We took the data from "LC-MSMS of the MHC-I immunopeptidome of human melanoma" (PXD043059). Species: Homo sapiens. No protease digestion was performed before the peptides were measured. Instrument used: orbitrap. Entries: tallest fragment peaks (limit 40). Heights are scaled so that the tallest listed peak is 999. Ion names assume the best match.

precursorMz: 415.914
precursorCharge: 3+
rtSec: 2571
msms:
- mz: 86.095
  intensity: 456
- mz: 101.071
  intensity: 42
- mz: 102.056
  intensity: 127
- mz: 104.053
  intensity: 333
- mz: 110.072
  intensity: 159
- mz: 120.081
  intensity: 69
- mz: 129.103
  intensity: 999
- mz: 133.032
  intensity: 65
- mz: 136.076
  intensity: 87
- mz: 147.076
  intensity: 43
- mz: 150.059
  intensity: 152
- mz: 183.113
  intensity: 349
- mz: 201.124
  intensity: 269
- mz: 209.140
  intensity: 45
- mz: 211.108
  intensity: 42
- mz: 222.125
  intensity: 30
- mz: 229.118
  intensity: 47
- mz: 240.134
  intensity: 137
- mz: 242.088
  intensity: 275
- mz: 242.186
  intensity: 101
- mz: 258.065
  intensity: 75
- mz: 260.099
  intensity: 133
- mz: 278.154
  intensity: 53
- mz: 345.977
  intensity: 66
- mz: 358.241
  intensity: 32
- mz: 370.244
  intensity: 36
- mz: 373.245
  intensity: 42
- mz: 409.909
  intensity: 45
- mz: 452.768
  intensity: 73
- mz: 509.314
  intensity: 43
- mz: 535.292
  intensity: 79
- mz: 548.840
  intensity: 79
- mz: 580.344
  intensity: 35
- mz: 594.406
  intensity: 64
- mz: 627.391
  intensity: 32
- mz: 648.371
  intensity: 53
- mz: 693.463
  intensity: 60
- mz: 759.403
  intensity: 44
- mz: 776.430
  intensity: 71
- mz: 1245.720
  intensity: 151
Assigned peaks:
| m/z | ion |
|---|---|
| 150.06 | y(1) |
| 278.15 | y(2) |
| 535.29 | y(4) |
| 648.37 | y(5) |
| 776.43 | y(6) |
| 452.77 | y(7)²⁺ |
| 509.31 | y(8)²⁺ |
| 229.12 | b(2) |
| 548.84 | b(9)²⁺ |
| 759.40 | y(6)-NH3 |
| 211.11 | b(2)-H2O |
| 580.34 | b(5)-H2O |
| 102.06 | a(1) |
| 201.12 | a(2) |
| 409.91 | parent-H2O³⁺ |
| 1245.72 | parent |
| 370.24 | int. IKQ |
| 86.10 | imm L/I |
| 101.07 | imm Q |
| 104.05 | imm M |
Potential peptides:
  EVIKQLKEKM 0.99
Elemental formula: C55H100N14O16S
Monoisotopic mass: 1244.7162 Da
Bonds covered: 7 of 9
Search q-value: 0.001
Protein: Ribosome maturation protein SBDS (SBDS, Q9Y3A5)
Location: 156-165
Taxon: Homo sapiens
Observed mass: 1244.720 Da